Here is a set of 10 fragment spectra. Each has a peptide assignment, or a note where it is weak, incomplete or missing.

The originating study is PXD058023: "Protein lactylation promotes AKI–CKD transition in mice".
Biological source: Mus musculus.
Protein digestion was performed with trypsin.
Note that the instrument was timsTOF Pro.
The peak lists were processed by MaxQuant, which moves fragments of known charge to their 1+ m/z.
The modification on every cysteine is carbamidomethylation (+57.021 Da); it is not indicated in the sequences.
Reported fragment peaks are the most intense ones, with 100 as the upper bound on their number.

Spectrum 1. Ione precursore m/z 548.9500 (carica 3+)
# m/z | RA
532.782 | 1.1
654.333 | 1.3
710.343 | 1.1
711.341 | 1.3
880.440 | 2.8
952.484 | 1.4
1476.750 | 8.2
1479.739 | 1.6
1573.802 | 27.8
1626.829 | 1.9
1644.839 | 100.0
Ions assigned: y5 = 710.34, y7 +GL = 880.44, y9 2+ +LA = 532.78, y13 = 1476.75, y14 +P = 1573.80, precursor = 1644.84
Call: APGFAHLAGLDK(+86.04)M(+15.99)SK
ID confidence: 0.35

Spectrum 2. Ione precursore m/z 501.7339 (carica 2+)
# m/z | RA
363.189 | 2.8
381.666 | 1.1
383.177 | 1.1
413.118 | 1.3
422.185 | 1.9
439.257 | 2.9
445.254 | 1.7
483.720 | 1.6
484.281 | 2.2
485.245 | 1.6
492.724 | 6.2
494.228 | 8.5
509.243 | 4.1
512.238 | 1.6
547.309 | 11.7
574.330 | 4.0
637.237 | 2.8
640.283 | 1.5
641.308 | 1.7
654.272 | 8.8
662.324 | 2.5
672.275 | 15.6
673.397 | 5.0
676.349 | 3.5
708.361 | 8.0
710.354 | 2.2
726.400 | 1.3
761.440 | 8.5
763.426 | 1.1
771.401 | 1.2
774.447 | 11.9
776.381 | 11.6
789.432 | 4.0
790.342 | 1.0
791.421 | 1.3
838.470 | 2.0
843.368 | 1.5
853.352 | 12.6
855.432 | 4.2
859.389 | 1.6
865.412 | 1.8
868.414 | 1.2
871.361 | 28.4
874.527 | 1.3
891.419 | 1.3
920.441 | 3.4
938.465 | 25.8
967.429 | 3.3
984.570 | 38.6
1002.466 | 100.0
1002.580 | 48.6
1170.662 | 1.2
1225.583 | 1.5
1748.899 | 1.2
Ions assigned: y3 +SEK = 363.19, y4 +M = 494.23, y5 +K(+86.04) = 708.36, y6 +F = 855.43, b3 +M(+15.99)FK(+86.04) = 509.24, b4 +M = 640.28, precursor-H2O 2+ = 492.72, precursor = 1002.47
Call: M(+15.99)FK(+86.04)MSEK
ID confidence: 0.40

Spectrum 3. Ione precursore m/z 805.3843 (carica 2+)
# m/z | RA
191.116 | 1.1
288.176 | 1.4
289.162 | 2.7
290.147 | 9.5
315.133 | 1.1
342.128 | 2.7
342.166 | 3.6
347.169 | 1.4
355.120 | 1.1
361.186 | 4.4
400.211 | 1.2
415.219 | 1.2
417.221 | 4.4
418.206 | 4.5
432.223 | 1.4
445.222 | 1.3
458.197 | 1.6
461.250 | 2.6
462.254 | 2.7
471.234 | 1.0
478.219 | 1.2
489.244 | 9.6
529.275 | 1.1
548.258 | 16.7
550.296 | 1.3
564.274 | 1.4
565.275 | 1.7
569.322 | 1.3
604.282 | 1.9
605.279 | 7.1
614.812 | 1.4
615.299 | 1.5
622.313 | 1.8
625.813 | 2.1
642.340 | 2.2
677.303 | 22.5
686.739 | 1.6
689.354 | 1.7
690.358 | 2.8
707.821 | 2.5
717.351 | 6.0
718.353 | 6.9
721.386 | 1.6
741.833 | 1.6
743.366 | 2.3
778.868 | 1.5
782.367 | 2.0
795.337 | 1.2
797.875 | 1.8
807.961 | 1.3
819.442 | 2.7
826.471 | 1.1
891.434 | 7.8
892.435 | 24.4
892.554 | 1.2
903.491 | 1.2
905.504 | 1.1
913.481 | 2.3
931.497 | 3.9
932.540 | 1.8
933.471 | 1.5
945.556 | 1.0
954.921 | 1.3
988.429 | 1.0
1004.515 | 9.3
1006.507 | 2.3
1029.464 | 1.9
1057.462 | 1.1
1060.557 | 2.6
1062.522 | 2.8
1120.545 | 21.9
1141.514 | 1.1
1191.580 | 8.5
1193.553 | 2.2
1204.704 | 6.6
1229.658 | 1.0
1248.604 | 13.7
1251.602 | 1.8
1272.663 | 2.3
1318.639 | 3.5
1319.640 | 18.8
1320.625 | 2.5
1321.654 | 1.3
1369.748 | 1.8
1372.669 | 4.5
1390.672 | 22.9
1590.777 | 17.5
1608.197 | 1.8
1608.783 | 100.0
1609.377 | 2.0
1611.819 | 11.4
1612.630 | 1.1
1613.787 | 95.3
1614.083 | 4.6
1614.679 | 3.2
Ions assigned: y2 +NR = 289.16, y3 +Q = 417.22, y7 = 1006.51, y11 = 1320.63, b3 +AFA = 290.15, b4 +A = 361.19, b5 +G = 418.21, b6 +A = 489.24, b7 +D = 604.28, b8 +I = 717.35, b11 +K(+72.02)EM(+15.99) = 1193.55, b6-H2O = 471.23, a2 = 191.12, a6 = 461.25
Call: AFAAGADIK(+72.02)EM(+15.99)QNR
ID confidence: 0.40

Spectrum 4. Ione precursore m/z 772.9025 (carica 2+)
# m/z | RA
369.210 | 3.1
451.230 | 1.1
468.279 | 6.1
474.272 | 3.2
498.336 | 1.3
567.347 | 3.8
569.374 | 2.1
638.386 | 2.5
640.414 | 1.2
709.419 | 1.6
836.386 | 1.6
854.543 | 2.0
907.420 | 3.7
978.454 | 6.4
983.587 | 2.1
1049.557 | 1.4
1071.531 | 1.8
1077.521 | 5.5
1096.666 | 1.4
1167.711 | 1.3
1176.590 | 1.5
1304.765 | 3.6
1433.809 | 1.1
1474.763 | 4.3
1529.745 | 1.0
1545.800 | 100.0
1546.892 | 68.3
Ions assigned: y4 = 474.27, y7 +CAM = 836.39, y8 +A = 907.42, y9 +A = 978.45, y10 +V = 1077.52, y11 +V = 1176.59, b3 +APK(+72.02) = 369.21, b4 +V = 468.28, b5 +V = 567.35, b6 +A = 638.39, b7 +A = 709.42, b10 +CAM = 1071.53
Call: APK(+72.02)VVAACAMPVMK
ID confidence: 0.35

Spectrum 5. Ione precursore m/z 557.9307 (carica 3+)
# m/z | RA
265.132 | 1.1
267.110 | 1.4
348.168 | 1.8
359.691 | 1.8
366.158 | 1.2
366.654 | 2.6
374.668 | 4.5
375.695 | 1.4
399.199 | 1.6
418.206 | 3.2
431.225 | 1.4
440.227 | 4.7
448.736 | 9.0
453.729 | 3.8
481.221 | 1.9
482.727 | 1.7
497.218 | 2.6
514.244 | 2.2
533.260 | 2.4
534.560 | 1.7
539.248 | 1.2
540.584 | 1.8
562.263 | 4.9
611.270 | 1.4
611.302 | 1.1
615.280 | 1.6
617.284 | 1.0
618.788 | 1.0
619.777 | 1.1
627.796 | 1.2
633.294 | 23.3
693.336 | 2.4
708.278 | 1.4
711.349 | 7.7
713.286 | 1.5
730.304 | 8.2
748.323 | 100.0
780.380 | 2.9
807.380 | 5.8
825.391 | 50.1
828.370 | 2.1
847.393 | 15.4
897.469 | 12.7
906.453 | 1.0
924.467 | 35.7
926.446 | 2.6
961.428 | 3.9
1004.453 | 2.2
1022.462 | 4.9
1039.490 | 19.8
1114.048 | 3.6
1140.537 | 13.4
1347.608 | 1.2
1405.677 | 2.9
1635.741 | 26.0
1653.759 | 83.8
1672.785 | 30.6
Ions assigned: y3 +QDR = 418.21, y5 +TN = 633.29, y6 +D = 748.32, y6 2+ = 374.67, y7 +V = 847.39, y8 +N = 961.43, y8 2+ = 481.22, y11 +VMK(+86.04) = 1405.68, b2 +EH = 267.11, b4 +VM = 497.22, b5 +K(+86.04) = 711.35, b6 +N = 825.39, b7 +V = 924.47, b8 +D = 1039.49, b9 +T = 1140.54, b10 2+ +N = 627.80, y4-H2O = 514.24, y5-H2O = 615.28, y6-H2O = 730.30, y6-NH3 2+ = 366.16, b3-H2O = 348.17, b5-H2O = 693.34, b6-H2O = 807.38, b7-H2O = 906.45, b7-H2O 2+ = 453.73, b8-NH3 = 1022.46, b9-NH3 2+ = 562.26, b10-H2O 2+ = 618.79
Call: EHVMK(+86.04)NVDTNQDR
ID confidence: 0.90
Molecular formula: C67H110N22O26S; Backbone bonds with an ion: 8 of 12

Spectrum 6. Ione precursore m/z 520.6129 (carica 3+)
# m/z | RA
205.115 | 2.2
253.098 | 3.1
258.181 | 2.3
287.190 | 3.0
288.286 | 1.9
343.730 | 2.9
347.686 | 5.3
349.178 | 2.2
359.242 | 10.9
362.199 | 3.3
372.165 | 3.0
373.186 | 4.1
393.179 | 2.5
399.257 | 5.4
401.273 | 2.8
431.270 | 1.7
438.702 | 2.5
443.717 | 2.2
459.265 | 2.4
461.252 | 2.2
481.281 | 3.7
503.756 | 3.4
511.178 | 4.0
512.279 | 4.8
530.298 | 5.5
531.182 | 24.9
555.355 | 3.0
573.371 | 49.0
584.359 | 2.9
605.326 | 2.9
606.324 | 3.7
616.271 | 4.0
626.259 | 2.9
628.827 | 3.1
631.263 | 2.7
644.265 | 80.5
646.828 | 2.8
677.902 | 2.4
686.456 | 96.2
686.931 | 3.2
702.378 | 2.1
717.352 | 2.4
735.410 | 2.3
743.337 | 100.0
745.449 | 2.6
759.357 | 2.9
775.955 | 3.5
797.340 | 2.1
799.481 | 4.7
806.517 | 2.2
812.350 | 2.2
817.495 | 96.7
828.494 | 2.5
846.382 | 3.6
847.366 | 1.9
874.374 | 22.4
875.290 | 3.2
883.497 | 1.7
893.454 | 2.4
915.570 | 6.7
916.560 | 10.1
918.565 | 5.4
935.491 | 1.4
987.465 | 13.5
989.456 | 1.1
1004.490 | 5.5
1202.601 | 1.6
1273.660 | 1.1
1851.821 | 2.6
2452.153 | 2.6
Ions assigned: y3 +AIR = 359.24, y4 +K(+86.04) = 573.37, y4 2+ = 287.19, y5 +L = 686.46, y5 2+ = 343.73, y6 +M = 817.50, y7 +V = 916.56, b4 = 531.18, b5 +L = 644.27, b6 +V = 743.34, b6 2+ = 372.17, b7 +M = 874.37, b8 +L = 987.47, b5-H2O = 626.26, a5 = 616.27, a7 = 846.38, int(LK(+86.04)A) = 399.26, int(MLK(+86.04)) = 459.27, int(MLK(+86.04)A) = 530.30
Call: HDDYLVMLK(+86.04)AIR
ID confidence: 0.90
Molecular formula: C70H114N18O20S; Backbone bonds with an ion: 6 of 11

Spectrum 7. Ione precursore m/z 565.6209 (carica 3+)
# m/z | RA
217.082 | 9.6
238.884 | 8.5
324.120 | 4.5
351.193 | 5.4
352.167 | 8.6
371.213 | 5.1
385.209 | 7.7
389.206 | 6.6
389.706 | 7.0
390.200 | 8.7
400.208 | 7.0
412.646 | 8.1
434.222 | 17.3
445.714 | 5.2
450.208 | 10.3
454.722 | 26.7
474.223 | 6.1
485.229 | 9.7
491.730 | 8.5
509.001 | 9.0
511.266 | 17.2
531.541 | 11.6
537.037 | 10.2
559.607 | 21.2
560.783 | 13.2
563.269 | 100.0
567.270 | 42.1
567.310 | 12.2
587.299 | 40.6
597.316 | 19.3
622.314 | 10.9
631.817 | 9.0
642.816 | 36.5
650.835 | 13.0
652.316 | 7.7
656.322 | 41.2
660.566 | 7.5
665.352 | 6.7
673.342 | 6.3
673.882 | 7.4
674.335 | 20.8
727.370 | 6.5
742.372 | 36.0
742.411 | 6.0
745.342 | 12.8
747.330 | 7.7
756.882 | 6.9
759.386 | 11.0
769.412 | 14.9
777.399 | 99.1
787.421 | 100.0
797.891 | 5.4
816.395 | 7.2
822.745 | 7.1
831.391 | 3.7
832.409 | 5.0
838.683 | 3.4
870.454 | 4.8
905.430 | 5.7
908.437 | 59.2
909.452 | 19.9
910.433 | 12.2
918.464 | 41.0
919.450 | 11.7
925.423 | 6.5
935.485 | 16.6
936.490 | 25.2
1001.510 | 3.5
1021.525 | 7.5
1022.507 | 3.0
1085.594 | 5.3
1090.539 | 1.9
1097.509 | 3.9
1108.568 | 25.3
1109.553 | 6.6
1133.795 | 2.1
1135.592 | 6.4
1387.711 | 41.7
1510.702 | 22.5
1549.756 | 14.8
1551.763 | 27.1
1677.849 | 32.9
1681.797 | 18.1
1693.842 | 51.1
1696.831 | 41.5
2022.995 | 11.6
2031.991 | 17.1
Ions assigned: y4 = 434.22, y5 +E = 563.27, y6 +K(+86.04) = 777.40, y6 2+ = 389.21, y7 +M = 908.44, y7 2+ = 454.72, y8 +L = 1021.53, y8 2+ = 511.27, y9 +S = 1108.57, b4 = 474.22, b5 +I = 587.30, b6 +S = 674.34, b7 +L = 787.42, b8 +M = 918.46, y6-H2O = 759.39, y7-H2O 2+ = 445.71, y9-H2O = 1090.54, y13-NH3 = 1549.76, b6-H2O = 656.32, b7-H2O = 769.41, b7-H2O 2+ = 385.21, b10-H2O 2+ = 622.31, b11-NH3 2+ = 673.34, precursor-H2O 3+ = 559.61, int(ES) = 217.08
Call: KEESISLMK(+86.04)ETEGK
ID confidence: 0.90
Molecular formula: C71H123N17O28S; Backbone bonds with an ion: 7 of 13

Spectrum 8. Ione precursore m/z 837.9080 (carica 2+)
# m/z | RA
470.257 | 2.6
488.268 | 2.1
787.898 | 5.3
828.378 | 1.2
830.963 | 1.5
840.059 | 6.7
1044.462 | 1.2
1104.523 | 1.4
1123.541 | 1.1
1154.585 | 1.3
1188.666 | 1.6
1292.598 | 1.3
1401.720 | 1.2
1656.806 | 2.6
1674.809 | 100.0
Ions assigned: y9 = 1123.54, b6 = 828.38, b8 +TD = 1044.46, b10 +FT = 1292.60, precursor = 1674.81
Call: K(+86.04)HEAFETDFTVHK
ID confidence: 0.40

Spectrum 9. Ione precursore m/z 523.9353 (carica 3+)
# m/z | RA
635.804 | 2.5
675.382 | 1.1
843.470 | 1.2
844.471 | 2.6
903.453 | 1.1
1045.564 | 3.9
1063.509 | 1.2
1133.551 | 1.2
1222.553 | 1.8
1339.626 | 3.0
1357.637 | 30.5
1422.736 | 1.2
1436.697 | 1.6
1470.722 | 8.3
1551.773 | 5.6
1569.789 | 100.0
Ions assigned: y6 = 903.45, y8 +TE = 1133.55, y9 2+ +H = 635.80, y10 +S = 1357.64, y11 +L = 1470.72, b11 = 1422.74, y10-H2O = 1339.63, precursor = 1569.79
Call: VLSHTEEHK(+86.04)KFE
ID confidence: 0.45
Alternative assignments: VLSHTEEHKK(+86.04)FE [0.45]
Too few site-determining ions to place the modification firmly.

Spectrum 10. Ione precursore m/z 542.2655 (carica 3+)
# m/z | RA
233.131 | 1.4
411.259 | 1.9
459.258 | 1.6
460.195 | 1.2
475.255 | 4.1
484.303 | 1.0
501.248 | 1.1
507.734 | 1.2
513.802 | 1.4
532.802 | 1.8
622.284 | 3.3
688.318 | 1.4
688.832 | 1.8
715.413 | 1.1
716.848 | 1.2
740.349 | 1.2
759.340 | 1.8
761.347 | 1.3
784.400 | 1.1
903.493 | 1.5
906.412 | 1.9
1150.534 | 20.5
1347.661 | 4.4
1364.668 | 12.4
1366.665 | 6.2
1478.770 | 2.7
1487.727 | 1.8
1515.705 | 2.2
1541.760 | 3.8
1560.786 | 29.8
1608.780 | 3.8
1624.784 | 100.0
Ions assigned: y5 = 622.28, y6 +H = 759.34, y7 +F = 906.41, y9 +PF = 1150.53, y10 +K(+86.04) = 1364.67, b3 +M(+15.99)IK(+86.04) = 475.26, b3-CH4SO = 411.26, a2 = 233.13, precursor = 1624.78, int(K(+86.04)PF) = 459.26
Call: M(+15.99)IK(+86.04)PFFHSLCDK
ID confidence: 0.40